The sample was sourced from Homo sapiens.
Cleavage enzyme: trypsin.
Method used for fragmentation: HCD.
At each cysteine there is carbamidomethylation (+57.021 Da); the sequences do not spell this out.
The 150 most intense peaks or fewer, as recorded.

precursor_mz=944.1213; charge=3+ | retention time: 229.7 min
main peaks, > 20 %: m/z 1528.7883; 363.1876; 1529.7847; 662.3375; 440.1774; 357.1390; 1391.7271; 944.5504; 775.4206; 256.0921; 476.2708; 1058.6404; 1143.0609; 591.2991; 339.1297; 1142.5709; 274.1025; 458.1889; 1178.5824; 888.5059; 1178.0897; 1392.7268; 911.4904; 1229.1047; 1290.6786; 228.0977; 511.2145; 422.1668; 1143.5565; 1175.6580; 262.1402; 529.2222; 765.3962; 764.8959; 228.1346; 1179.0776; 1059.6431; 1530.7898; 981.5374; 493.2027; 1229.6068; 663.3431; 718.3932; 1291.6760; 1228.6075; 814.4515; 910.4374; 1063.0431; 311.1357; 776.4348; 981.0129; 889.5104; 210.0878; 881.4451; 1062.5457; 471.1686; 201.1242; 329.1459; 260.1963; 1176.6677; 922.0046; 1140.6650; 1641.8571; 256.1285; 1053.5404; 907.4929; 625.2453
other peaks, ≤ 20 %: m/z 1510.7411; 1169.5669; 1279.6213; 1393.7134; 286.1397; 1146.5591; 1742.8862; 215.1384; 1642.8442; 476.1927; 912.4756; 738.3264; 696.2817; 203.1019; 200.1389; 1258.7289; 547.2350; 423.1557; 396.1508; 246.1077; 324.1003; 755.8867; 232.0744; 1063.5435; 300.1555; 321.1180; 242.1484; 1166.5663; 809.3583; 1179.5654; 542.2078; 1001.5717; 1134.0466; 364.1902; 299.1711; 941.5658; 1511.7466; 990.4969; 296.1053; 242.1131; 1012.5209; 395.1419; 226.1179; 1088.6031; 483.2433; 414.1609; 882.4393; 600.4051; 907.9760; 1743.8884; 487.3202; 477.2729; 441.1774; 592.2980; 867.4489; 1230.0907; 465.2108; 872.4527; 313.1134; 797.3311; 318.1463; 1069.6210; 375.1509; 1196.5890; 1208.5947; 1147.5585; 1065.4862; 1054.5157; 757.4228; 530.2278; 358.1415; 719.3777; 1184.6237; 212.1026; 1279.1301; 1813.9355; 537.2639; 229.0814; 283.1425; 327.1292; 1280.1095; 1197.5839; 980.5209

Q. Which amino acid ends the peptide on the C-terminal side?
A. K = lysine.

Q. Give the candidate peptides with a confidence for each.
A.
1) N[Deamidated]GTTTACYFATIHTDSSLLLADITDK (confidence 0.99)

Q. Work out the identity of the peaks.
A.
y2: 262.1402
y3: 363.1876
y4: 476.2708
y5: 591.2991
y6: 662.3375
y7: 775.4206
y8: 888.5059
y11: 1175.6580
y12: 1290.6786
y13: 1391.7271
y14: 1528.7883
y14++: 764.8959
y15: 1641.8571
y17: 1813.9355
y17++: 907.4929
y18++: 981.0129
y19++: 1062.5457
y20++: 1142.5709
y21++: 1178.0897
y22++: 1228.6075
y23++: 1279.1301
b3: 274.1025
b4: 375.1509
b5: 476.1927
b6: 547.2350
y14-H2O++: 755.8867
y19-H2O++: 1053.5404
y20-NH3++: 1134.0466
y21-NH3++: 1169.5669
b3-H2O: 256.0921
b4-H2O: 357.1390
b5-H2O: 458.1889
b6-H2O: 529.2222
a3: 246.1077
int. SL: 201.1242
int. TT: 203.1019
int. TI: 215.1384
int. AC: 232.0744
int. CY-CO: 296.1053
int. LAD: 300.1555
int. CY: 324.1003
int. ACY: 395.1419
int. CYF: 471.1686
int. ACYF: 542.2078
b4-H2O 13C: 358.1415
y3 13C: 364.1902
y4 13C: 477.2729
b6-H2O 13C: 530.2278
y5 13C: 592.2980
y6 13C: 663.3431
y14++ 13C: 765.3962
y8 13C: 889.5104
y19++ 13C: 1063.0431
y19++ 13C2: 1063.5435
y11 13C: 1176.6677
y21++ 13C: 1178.5824
y21++ 13C2: 1179.0776
y22++ 13C: 1229.1047
y22++ 13C2: 1229.6068
y23++ 13C: 1279.6213
y12 13C: 1291.6760
y13 13C: 1392.7268
y14 13C: 1529.7847
y14 13C2: 1530.7898